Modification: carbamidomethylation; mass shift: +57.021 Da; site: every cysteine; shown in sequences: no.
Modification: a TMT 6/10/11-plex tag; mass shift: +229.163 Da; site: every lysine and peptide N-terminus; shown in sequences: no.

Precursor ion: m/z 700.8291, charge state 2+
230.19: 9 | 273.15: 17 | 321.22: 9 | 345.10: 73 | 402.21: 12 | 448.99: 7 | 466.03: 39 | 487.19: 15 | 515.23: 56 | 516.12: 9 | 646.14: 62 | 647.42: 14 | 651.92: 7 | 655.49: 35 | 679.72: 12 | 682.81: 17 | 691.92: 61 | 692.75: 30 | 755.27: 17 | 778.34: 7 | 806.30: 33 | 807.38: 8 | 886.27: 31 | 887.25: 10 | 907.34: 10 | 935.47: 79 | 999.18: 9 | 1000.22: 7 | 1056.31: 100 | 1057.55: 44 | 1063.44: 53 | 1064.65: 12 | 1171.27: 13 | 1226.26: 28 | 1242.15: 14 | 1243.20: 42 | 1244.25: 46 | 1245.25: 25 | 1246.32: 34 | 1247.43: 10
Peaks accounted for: 466.03: y3+, 755.27: y5+, 886.27: y6+, 1056.31: y8+, 345.10: b1+, 402.21: b2+, 515.23: b3+, 646.14: b4+, 806.30: b5+, 935.47: b6+, 1063.44: b7+, 448.99: y3-NH3+, 487.19: a3+, 778.34: a5+, 907.34: a6+, 691.92: p-H2O++, 516.12: b3+ M+1, 807.38: b5+ M+1, 887.25: y6+ M+1
Interpretation: DGLMCEQYR 99%
Molecular formula: C55[13C]4H94N15[15N]O19S2
Calculated monoisotopic mass: 1399.6427 Da
Share of listed intensity explained: 61%
Protein: Exocyst complex component 3 (Exoc3, Q6KAR6)
Taxon: Mus musculus

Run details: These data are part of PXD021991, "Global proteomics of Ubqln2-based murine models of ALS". The study's record names Homo sapiens and Mus musculus. Conditions of this sample: material: hippocampus; tmt channels: Ubqln2 knockout and wild type littermates mixed; method: TMT10-plex SPS-MS3, Orbitrap Fusion; fraction: 10. Protease: trypsin. Frag. method: CID. MS2 resolution: low (0.5 m/z tolerance).